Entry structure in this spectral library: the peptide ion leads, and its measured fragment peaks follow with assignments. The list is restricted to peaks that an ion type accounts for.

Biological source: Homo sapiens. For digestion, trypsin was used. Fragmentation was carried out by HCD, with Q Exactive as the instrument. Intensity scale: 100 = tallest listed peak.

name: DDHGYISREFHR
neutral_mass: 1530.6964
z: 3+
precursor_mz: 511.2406
peakList:
- [136.076, 32, "imm. Y"]
- [158.093, 7, "y1-NH3"]
- [175.119, 71, "y1"]
- [340.125, 9, "a3"]
- [434.554, 49, "y10+++"]
- [472.897, 12, "y11+++"]
- [505.236, 24, "parent-H2O+++"]
- [554.293, 13, "y8++"]
- [574.287, 7, "y9-NH3++"]
- [582.799, 100, "y9++"]
- [588.287, 8, "y4"]
- [651.331, 16, "y10++"]
- [708.845, 8, "y11++"]
- [814.387, 7, "y6-NH3"]
Match confidence: firm